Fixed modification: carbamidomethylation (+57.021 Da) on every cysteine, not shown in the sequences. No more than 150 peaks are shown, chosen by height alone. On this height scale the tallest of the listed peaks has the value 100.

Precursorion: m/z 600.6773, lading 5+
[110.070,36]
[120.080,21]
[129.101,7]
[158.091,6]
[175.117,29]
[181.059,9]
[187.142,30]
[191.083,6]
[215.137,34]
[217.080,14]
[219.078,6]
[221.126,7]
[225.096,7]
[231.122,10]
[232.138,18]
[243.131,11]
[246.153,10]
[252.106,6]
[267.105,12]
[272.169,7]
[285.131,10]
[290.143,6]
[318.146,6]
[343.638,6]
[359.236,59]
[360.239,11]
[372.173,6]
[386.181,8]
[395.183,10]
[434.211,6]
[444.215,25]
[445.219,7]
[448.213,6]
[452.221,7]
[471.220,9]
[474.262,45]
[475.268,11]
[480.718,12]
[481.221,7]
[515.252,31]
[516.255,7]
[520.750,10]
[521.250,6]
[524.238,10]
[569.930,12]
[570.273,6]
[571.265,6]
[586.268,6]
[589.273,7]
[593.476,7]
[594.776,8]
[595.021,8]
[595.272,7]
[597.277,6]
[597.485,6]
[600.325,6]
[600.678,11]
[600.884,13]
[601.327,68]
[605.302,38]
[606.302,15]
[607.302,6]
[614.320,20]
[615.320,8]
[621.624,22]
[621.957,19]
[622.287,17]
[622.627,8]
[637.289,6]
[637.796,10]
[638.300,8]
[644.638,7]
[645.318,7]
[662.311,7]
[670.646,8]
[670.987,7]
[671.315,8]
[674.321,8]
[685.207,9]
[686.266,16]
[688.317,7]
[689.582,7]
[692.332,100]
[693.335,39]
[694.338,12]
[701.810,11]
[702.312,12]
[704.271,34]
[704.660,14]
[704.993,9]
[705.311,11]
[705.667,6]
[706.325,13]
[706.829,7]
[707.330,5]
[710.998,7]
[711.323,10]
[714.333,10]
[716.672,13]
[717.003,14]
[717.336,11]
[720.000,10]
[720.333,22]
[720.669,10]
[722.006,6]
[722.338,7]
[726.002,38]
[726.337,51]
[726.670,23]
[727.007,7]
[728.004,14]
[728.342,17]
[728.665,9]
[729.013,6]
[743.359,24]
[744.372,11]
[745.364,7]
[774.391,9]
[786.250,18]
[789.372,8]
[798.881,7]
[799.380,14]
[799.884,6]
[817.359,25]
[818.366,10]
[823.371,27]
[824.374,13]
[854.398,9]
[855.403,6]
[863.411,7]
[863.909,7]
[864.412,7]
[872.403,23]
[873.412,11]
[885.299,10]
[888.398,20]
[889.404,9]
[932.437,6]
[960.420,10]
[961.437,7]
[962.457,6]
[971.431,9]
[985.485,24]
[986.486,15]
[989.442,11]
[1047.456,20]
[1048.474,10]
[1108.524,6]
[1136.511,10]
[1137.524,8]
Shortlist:
1) DEDRTSLATFHEGKHNISHMSMDIAR with an M+1 precursor (prob. 90%)
Elemental formula: C124H196N40O43S2; Backbone bonds with an ion: 18 of 25; Order not shown by the fragments: D1-S6, G13-K14, N16-I17
Peak identities: imm H at 110.070, imm F at 120.080, y1-NH3 at 158.091, y1 at 175.117, internal MS-CO at 191.083, a2 at 217.080, internal MS at 219.078, internal SH at 225.096, y2 at 246.153, internal HN at 252.106, internal HE at 267.105, internal FH at 285.131, b6-H2O^2+ at 343.638, y3 at 359.236, y3 iso1 at 360.239, internal TFH at 386.181, internal HEGK at 452.221, y12^3+ at 471.220, y4 at 474.262, y4 iso1 at 475.268, y8^2+ at 480.718, y8^2+ iso1 at 481.221, y9^2+ at 524.238, y5 at 605.302, y5 iso1 at 606.302, y5 iso2 at 607.302, y16^3+ at 621.624, y16^3+ iso1 at 621.957, y16^3+ iso2 at 622.287, y16^3+ iso3 at 622.627, b11^2+ at 637.289, y11^2+ at 637.796, y11^2+ iso1 at 638.300, y17^3+ at 670.646, y6-H2O at 674.321, b6-H2O at 686.266, y6 at 692.332, y6 iso1 at 693.335, y6 iso2 at 694.338, b12^2+ at 701.810, b12^2+ iso1 at 702.312, b6 at 704.271, y12^2+ at 706.325, y12^2+ iso1 at 706.829, y12^2+ iso2 at 707.330, b19^3+ at 726.002, b19^3+ iso1 at 726.337, b19^3+ iso2 at 726.670, b19^3+ iso3 at 727.007, y19^3+ at 728.004, y19^3+ iso1 at 728.342, y14^2+ at 798.881, y14^2+ iso1 at 799.380, y14^2+ iso2 at 799.884, b7 at 817.359, b7 iso1 at 818.366, y7 at 823.371, y7 iso1 at 824.374, b8 at 888.398, b8 iso1 at 889.404, y8 at 960.420, b9-H2O at 971.431, b9 at 989.442, y9 at 1047.456, b10 at 1136.511, b10 iso1 at 1137.524

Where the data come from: Derived from Homo sapiens. Protein cleavage by trypsin. These are HCD spectra.